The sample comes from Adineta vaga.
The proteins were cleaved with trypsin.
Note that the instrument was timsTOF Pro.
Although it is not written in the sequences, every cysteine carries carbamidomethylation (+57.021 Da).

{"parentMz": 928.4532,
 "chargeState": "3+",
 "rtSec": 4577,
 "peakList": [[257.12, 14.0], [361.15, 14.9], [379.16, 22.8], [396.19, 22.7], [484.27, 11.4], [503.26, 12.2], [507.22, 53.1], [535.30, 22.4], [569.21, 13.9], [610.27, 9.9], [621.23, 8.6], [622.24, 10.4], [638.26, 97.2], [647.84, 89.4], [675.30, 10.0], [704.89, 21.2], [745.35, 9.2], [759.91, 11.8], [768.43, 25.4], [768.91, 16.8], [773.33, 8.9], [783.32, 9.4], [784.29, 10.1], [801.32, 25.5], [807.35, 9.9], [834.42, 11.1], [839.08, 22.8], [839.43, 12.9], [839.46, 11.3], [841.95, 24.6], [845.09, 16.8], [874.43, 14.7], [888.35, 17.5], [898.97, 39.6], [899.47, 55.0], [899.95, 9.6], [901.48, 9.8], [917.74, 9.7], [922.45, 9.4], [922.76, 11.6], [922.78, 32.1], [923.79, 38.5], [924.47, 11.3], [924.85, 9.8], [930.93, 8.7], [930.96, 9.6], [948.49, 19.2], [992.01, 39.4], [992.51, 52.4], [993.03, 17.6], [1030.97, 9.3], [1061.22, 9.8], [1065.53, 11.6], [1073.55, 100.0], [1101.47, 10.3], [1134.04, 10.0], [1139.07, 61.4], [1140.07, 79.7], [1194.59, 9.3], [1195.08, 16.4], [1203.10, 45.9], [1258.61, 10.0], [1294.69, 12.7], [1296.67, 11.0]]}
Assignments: 257.12 [internal QQ], 361.15 [b3-H2O], 379.16 [b3], 484.27 [y8(2+)], 503.26 [internal NFQL], 507.22 [b4], 610.27 [a5], 621.23 [b5-NH3], 638.26 [b5], 647.84 [y11(2+)], 759.91 [y13-NH3(2+)], 768.43 [y6], 773.33 [a6], 783.32 [b6-H2O], 784.29 [b6-NH3], 801.32 [b6], 839.46 [y7], 841.95 [y14(2+)], 845.09 [y21(3+)], 888.35 [b7], 898.97 [y15(2+)], 899.47 [y15(2+) 13C], 922.45 [prec-H2O(3+)], 922.78 [prec-NH3(3+)], 948.49 [y16(2+)], 992.01 [y17(2+)], 992.51 [y17(2+) 13C], 1073.55 [y18(2+)], 1101.47 [b9], 1139.07 [y19(2+)], 1194.59 [y20-NH3(2+)], 1203.10 [y20(2+)], 1258.61 [y21-NH3(2+)], 1294.69 [y11]
ID: YSQQMYSVNFQLPETQALHLETR - 99%
Theoretical neutral mass: 2782.3385 Da | Matched intensity: 67% | Bonds covered: 12 of 22 | Measured neutral mass: 2782.338 Da | Stretches of unproven order: Y1-S2, F10-L12, P13-T15, L18-R23